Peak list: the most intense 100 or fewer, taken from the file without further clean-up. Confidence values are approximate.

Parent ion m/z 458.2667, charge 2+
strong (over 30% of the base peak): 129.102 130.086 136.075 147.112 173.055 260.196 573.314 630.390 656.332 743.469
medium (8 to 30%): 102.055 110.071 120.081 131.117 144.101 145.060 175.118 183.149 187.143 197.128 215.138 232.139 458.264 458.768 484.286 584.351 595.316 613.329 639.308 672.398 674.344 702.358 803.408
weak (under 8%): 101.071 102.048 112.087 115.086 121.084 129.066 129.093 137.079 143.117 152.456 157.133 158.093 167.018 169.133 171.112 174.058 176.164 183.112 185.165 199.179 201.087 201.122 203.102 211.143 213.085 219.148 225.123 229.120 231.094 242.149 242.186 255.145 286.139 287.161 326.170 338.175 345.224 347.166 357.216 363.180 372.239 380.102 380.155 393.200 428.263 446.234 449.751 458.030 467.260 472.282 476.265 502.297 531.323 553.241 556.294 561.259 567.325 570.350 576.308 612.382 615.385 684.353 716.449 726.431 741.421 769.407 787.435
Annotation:
147.112  y1 +K
260.196  y2 +I
531.323  y4 +RD
630.390  y5 +V
743.469  y6 +I
372.239  y6^2
173.055  b1 +[+43.0058]-E
286.139  b2 +I
656.332  b5 +VRD
769.407  b6 +I
129.102  y1-18
130.086  y1-17
242.186  y2-18
612.382  y5-18
639.308  b5-17
145.060  a1
357.216  a3
741.421  a6
449.751  p-17^2
458.264  p^2
484.286  int IVRD
102.055  immonium E
112.087  immonium R-17
174.058  b1 M+1
Candidate peptides:
1. [+43.0058]-EIVRDIK | 90%
Chemical formula: C39H70N12O13 | Calculated monoisotopic mass: 914.5185 Da | Precursor error: +0.3 ppm | Bonds covered: 5 of 6 | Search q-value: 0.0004 | Precursor neutral mass: 914.519 Da

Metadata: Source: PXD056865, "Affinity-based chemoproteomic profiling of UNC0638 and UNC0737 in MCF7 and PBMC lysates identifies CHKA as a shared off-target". Taxonomy: Homo sapiens. Sample details: strain: peripheral blood mononuclear cells; material: whole cell lysate; extract: affinity pull-down on immobilised UNC0965 (biotinylated UNC0638). Digestion protease: trypsin. Measurements were performed with Q Exactive as the instrument. Fragment m/z values are singly charged equivalents where a charge could be assigned, and as recorded otherwise.